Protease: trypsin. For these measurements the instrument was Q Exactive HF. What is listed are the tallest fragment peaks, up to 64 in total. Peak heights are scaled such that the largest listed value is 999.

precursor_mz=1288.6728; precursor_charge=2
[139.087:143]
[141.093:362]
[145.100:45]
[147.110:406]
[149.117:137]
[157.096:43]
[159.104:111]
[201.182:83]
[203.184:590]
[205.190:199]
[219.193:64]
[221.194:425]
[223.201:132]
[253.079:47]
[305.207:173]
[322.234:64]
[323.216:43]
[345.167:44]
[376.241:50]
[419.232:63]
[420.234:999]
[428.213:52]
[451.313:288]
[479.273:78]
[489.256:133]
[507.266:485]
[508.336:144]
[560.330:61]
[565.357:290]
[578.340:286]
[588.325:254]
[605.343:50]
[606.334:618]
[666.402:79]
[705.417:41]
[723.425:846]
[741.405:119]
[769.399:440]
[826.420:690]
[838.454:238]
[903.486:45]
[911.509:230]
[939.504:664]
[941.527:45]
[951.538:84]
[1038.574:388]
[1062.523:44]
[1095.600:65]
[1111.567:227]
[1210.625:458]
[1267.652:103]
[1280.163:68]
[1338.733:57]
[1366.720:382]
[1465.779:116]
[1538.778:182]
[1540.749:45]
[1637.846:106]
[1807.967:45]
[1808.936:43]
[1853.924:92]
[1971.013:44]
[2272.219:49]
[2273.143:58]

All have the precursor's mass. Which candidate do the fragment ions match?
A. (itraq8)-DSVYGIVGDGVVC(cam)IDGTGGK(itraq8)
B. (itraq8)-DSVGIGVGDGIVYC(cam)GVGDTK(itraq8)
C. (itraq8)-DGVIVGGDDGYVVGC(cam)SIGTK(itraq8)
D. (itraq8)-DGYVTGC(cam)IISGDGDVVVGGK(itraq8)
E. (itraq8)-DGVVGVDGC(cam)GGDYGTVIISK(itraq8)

Choose A, (itraq8)-DSVYGIVGDGVVC(cam)IDGTGGK(itraq8).

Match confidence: 0.99
Peak assignments: 451.313 y1; 508.336 y2; 565.357 y3; 666.402 y4; 723.425 y5; 838.454 y6; 951.538 y7; 1111.567 y8; 1538.778 y13; 1637.846 y14; 1807.967 y16; 1971.013 y17; 420.234 b1; 507.266 b2; 606.334 b3; 769.399 b4; 826.420 b5; 939.504 b6; 1038.574 b7; 1095.600 b8; 1210.625 b9; 1267.652 b10; 1366.720 b11; 1465.779 b12; 1853.924 b15; 705.417 y5-H2O; 489.256 b2-H2O; 588.325 b3-H2O; 479.273 a2; 578.340 a3; 741.405 a4; 911.509 a6; 1280.163 prec-NH3^2+; 157.096 internal VG